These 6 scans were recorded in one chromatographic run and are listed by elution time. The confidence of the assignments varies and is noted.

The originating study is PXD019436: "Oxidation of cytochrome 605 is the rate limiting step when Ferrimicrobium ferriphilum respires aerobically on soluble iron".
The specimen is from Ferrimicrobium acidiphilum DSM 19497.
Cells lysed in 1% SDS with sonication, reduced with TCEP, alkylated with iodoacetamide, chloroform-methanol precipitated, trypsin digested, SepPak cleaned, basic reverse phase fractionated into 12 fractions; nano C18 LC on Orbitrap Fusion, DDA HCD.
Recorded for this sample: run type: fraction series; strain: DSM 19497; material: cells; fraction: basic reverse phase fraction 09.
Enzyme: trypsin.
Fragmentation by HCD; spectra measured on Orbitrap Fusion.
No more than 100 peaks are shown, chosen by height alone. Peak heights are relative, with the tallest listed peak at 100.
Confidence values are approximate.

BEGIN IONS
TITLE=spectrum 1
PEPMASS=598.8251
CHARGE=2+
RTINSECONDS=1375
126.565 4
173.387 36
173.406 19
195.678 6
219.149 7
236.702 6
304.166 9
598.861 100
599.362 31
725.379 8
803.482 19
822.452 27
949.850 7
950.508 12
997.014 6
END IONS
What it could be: {"VFGAPGVVDHAK": "high"}
Assignments: 822.45 (y8), 950.51 (y10), 304.17 (b3), 219.15 (a2)

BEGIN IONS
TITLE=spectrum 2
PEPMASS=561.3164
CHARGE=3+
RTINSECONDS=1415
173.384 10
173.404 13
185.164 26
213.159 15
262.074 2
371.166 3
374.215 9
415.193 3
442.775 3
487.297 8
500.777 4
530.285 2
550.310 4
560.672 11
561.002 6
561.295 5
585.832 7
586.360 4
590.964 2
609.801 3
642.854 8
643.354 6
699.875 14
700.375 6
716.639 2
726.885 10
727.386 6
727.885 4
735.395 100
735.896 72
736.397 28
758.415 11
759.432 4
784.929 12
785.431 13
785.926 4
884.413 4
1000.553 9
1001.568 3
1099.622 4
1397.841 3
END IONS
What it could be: {"LVANNAVNKGDVLGAAR": "very high"}
Assignments: 735.40 (y15(2+)), 735.90 (y15(2+) M+1), 736.40 (y15(2+) M+2), 185.16 (a2), 213.16 (b2), 699.88 (y14(2+)), 785.43 (y16(2+) M+1), 784.93 (y16(2+)), 758.42 (y8), 726.89 (y15-NH3(2+)), 374.22 (y4), 1000.55 (y10), 642.85 (y13(2+)), 487.30 (y5), 585.83 (y12(2+)), 727.39 (y15-NH3(2+) M+1), 643.35 (y13(2+) M+1), 700.38 (y14(2+) M+1), 1099.62 (y11), 785.93 (y16(2+) M+2), 550.31 (y11(2+)), 500.78 (y10(2+)), 727.89 (y15-NH3(2+) M+2), 371.17 (int ANNA), 415.19 (int NKGD)

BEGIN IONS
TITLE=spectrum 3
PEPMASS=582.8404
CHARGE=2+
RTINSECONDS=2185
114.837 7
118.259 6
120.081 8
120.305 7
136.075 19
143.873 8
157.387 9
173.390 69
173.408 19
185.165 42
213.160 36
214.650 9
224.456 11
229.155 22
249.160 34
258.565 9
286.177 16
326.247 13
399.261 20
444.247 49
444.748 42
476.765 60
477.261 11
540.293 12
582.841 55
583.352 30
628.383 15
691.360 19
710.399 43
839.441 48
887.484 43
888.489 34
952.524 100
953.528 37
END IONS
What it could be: {"IVLEGLEHVR": "moderate"}
Assignments: 952.52 (y8), 476.77 (y8(2+)), 582.84 (precursor(2+)), 839.44 (y7), 710.40 (y6), 185.17 (a2), 953.53 (y8 M+1), 213.16 (b2), 326.25 (b3), 540.29 (y4)

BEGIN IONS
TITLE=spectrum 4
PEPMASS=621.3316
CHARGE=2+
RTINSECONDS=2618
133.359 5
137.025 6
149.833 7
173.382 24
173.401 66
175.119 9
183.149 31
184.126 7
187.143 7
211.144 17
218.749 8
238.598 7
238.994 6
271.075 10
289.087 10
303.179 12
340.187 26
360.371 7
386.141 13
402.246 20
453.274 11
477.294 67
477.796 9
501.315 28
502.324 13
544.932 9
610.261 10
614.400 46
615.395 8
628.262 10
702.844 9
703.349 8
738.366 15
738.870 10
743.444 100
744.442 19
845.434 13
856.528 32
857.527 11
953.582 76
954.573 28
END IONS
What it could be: {"[+27.9949]-MEPIELVVQR": "high"}
Assignments: 743.44 (y6), 953.58 (y8), 477.29 (y8(2+)), 614.40 (y5), 856.53 (y7), 183.15 (int PI-CO), 501.32 (y4), 340.19 (int EPI), 402.25 (y3), 744.44 (y6 M+1), 211.14 (int PI), 386.14 (b3), 303.18 (y2), 453.27 (int PIEL), 857.53 (y7 M+1), 289.09 (b2), 610.26 (b5-H2O), 271.08 (b2-H2O), 628.26 (b5), 477.80 (y8(2+) M+1), 175.12 (y1)

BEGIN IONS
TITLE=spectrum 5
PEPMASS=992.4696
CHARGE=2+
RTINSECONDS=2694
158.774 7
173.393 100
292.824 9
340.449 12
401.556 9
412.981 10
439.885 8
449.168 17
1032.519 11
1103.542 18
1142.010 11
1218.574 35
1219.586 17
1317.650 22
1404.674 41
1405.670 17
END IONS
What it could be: {"DYSTLSVDASN[+0.9840]LWENIR": "low", "DYSTLSVDASNLWEN[+0.9840]IR": "very low"}
Localization is not certain.
Assignments for the first candidate: 1404.67 (y12), 1218.57 (y10), 1317.65 (y11), 1103.54 (y9), 1405.67 (y12 M+1), 449.17 (b4-H2O), 1219.59 (y10 M+1), 1032.52 (y8)

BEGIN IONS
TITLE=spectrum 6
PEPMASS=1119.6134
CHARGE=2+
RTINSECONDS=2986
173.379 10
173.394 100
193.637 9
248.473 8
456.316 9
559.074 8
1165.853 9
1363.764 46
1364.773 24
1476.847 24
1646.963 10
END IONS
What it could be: {"ASNYGVGILPFYPLASGLLTGK": "low"}
Assignments: 1363.76 (y13), 1364.77 (y13 M+1), 1476.85 (y14), 1646.96 (y16)